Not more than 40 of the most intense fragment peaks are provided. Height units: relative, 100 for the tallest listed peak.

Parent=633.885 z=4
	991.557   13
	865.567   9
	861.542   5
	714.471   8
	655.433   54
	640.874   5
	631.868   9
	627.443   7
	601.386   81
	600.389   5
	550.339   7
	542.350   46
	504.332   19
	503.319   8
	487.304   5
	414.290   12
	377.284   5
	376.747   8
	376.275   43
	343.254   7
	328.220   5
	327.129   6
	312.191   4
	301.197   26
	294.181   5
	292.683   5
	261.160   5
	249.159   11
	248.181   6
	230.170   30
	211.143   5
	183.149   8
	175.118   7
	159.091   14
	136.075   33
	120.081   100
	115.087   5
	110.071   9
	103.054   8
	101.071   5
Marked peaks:
120.081	Imm-F
601.386	y3
655.433	b4
542.350	b3
376.275	y1
230.170	whole tag
301.197	y3^2
504.332	y2
414.290	b2
865.567	b6
714.471	y4
183.149	LP-CO internal
343.254	b1
627.443	a4
211.143	LP internal
487.304	y2-NH3
861.542	y5
292.683	y3-NH3^2
294.181	PLT-H2O internal
101.071	Imm-Q
261.160	IF internal
312.191	PLT internal
Rank 1: [+229.1629]-IAQLPLTGSTSIIFFLPQK[+229.1629]
Certainty: 99%
Modified residues: a TMT 6/10/11-plex tag on the N-terminus and a TMT 6/10/11-plex tag on K19 | Calculated mass: 2531.5133 Da | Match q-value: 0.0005 | Source protein: Pigment epithelium-derived factor (SERPINF1, Q95121) | Residues: 261-279 | Observed mass: 2531.511 Da | Residues the ladder does not order: P5-L6, T7-F14

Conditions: The sample originates from Bos taurus. Recorded for this sample: material: serum. Digestion was done with trypsin. Data were collected on Q Exactive.